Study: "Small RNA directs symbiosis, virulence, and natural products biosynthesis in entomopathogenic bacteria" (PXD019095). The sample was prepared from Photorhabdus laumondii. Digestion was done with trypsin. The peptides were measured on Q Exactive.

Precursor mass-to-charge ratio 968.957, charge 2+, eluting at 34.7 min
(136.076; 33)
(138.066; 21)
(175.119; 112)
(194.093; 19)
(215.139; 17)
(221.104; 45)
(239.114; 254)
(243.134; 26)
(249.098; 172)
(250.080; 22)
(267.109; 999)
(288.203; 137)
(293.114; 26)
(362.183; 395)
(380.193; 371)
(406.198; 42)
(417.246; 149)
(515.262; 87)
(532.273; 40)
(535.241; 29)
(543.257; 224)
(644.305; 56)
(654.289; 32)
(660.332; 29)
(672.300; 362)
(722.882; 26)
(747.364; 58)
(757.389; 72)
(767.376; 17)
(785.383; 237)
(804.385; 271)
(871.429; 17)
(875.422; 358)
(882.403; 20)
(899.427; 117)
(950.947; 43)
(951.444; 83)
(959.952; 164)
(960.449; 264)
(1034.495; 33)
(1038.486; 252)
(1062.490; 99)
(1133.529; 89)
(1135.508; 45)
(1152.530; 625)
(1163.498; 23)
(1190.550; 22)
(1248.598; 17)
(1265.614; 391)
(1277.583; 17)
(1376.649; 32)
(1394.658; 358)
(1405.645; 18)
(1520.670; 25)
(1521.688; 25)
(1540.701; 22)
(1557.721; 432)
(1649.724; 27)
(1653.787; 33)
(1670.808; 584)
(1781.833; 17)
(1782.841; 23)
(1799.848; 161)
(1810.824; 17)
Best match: HELYEINYAGSQDEIR
ID confidence: 0.99
Other candidates: none close
Share of listed intensity explained: 97%; Bonds covered: 15 of 15; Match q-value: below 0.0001; Species: Photorhabdus laumondii
Ion assignments: 175.119 (y1); 288.203 (y2); 417.246 (y3); 532.273 (y4); 660.332 (y5); 747.364 (y6); 804.385 (y7); 875.422 (y8); 1038.486 (y9); 1152.530 (y10); 1265.614 (y11); 1394.658 (y12); 1557.721 (y13); 1670.808 (y14); 1799.848 (y15); 267.109 (b2); 380.193 (b3); 543.257 (b4); 672.300 (b5); 785.383 (b6); 899.427 (b7); 1062.490 (b8); 1133.529 (b9); 1190.550 (b10); 1277.583 (b11); 1405.645 (b12); 1520.670 (b13); 1649.724 (b14); 1135.508 (y10-NH3); 1248.598 (y11-NH3); 1376.649 (y12-H2O); 1540.701 (y13-NH3); 1653.787 (y14-NH3); 1781.833 (y15-H2O); 249.098 (b2-H2O); 362.183 (b3-H2O); 654.289 (b5-H2O); 767.376 (b6-H2O); 882.403 (b7-NH3); 239.114 (a2); 515.262 (a4); 644.305 (a5); 757.389 (a6); 871.429 (a7); 1034.495 (a8); 959.952 (precursor-H2O^2+); 960.449 (precursor-NH3^2+); 215.139 (int(EL-CO)); 243.134 (int(EL)); 293.114 (int(YE)); 406.198 (int(ELY)); 535.241 (int(ELYE)); 136.076 (imm(Y)); 1521.688 (b13 M+1); 1782.841 (y15-H2O M+1)